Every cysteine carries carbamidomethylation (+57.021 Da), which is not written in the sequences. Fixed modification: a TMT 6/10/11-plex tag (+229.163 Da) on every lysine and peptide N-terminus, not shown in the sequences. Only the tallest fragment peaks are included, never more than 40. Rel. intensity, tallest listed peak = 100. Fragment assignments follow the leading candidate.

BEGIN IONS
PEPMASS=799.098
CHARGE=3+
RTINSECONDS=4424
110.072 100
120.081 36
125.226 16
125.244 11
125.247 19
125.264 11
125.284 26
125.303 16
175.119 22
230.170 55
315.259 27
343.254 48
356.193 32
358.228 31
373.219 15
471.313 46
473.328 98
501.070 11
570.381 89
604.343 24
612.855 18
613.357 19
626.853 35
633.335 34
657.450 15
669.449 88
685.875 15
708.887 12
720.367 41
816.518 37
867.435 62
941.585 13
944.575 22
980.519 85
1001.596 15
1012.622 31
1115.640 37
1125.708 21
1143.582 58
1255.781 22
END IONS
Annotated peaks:
* 175.12 = y1 +R
* 373.22 = y3 +PT
* 633.34 = y5 +PY
* 720.37 = y6 +S
* 867.44 = y7 +F
* 980.52 = y8 +L
* 1143.58 = y9 +Y
* 358.23 = b1 +Q
* 471.31 = b2 +L
* 570.38 = b3 +V
* 669.45 = b4 +V
* 816.52 = b5 +F
* 944.58 = b6 +Q
* 1001.60 = b7 +G
* 1115.64 = b8 +N
* 626.85 = b9++ +H
* 356.19 = y3-NH3
* 110.07 = immonium H
* 120.08 = immonium F
* 230.17 = cleaved tag
Suggested sequence: QLVVFQGNHYLFSPYPTR (very high, 99%)
Calculated mass: 2394.2687 Da
Probable co-eluting peptide: LPSVTTIAIPK/2 at m/z 799.52, with y2 473.33, y4 657.45, b7 941.59, b8 1012.62, b9 1125.71, y10 1255.78

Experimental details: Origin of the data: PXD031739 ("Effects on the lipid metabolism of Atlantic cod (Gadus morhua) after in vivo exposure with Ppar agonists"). Species of origin: Gadus morhua. For digestion, trypsin was used. The mass spectrometer used was Q Exactive, with HCD as the fragmentation method.